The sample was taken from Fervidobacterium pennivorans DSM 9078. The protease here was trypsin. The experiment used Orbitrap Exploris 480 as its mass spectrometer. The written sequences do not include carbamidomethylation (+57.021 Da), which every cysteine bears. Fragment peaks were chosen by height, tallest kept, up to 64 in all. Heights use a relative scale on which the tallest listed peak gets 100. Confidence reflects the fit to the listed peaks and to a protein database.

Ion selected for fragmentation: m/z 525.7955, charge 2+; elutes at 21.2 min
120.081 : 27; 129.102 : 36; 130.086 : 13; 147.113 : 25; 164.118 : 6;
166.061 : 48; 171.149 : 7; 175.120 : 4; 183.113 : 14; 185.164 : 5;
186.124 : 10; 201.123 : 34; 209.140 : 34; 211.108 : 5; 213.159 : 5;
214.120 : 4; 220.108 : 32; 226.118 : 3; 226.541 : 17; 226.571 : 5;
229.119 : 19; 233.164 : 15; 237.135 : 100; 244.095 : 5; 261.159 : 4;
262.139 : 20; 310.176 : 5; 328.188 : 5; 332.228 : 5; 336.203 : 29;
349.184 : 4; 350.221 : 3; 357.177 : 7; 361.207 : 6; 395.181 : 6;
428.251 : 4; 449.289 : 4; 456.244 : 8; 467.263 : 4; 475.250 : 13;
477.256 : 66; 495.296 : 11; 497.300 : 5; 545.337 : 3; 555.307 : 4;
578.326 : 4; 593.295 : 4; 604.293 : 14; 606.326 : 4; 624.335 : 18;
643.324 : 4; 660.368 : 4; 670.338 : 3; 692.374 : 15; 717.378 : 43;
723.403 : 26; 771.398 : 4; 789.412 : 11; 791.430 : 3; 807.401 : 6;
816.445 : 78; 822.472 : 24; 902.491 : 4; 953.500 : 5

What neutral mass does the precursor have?
Take the m/z, subtract 1.00728, multiply what remains by 2, and you get 1049.576 Da.

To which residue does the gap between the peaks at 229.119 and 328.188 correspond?
The distance between the peaks is 99.069, which fits the residue mass of valine (V), 99.068.

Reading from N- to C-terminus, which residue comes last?
Lysine, written K.

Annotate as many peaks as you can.
- 147.113: y1
- 332.228: y3
- 495.296: y4
- 624.335: y5
- 723.403: y6
- 822.472: y7
- 229.119: b2
- 328.188: b3
- 129.102: y1-H2O
- 130.086: y1-NH3
- 606.326: y5-H2O
- 211.108: b2-H2O
- 310.176: b3-H2O
- 201.123: a2
- 349.184: YGK internal

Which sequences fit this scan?
- EVVVEYGKK	99%
Apparently also in the isolation window: VHVIENVDK (2+, m/z 526.79): b2 237.135, y2 262.139, b3 336.203, y3 361.207, b4 449.289, y4 475.250, b5 578.326, y5 604.293, b6 692.374, y6 717.378, y7 816.445, y8 953.500